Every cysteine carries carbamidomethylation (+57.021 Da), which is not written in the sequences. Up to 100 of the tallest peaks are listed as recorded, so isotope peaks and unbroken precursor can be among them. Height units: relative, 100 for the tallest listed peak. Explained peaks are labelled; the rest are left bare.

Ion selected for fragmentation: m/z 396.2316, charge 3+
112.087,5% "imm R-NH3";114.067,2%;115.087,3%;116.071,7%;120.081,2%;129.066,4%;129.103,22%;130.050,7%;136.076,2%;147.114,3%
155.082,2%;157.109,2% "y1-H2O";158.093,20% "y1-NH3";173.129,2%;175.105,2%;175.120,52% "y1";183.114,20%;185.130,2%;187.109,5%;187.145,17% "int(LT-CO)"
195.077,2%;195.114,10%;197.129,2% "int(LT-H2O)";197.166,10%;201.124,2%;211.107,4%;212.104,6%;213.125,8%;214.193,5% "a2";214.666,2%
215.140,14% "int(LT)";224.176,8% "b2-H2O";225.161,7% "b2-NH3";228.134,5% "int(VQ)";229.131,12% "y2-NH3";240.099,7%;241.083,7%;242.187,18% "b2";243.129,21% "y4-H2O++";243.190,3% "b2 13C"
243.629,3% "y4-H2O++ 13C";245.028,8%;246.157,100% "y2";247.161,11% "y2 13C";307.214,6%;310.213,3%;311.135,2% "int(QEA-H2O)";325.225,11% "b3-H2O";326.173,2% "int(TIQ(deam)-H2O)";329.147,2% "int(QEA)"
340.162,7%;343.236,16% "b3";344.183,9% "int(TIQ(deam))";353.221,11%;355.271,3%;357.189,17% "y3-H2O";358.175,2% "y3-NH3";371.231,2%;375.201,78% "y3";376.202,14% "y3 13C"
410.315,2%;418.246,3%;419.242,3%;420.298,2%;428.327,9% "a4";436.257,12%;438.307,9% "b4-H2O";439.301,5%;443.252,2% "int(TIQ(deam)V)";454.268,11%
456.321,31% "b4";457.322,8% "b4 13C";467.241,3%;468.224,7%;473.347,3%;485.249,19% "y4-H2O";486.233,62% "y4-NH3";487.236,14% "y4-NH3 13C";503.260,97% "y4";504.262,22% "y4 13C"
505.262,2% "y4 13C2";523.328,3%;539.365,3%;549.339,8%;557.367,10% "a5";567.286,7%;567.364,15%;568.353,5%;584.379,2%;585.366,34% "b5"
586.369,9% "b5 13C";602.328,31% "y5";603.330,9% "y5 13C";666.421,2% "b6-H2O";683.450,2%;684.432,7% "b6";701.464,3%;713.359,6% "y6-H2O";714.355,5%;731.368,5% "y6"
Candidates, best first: {"KLTIQ(deam)VQEAR": "firm"}
Chemical formula: C51H91N15O17; Precursor error: +1.0 ppm; Intensity explained: 75%; Backbone bonds with an ion: 8 of 9; Taxon: Homo sapiens; Residues the ladder does not order: K1-L2

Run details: Biological source: Homo sapiens. The proteins were cleaved with trypsin. The fragments were produced by HCD.